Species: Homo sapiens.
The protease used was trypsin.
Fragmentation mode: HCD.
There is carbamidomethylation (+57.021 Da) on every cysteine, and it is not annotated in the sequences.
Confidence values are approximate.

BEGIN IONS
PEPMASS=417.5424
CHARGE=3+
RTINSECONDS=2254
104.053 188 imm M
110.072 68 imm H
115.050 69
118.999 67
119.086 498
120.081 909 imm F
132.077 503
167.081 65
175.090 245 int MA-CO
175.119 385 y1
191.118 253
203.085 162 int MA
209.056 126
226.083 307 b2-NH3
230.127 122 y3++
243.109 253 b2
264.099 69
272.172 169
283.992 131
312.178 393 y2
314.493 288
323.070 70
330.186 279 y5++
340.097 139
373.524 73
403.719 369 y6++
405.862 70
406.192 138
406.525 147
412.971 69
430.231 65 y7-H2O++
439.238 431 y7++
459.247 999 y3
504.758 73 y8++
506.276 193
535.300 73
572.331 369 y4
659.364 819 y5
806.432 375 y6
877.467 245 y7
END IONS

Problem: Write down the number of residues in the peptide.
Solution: The peptide is 10 residues long.

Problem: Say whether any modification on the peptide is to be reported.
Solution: No modifications to list.

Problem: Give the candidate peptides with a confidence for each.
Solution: NQMAFSLFHR
Confidence: very high, 99%
Other contenders: none close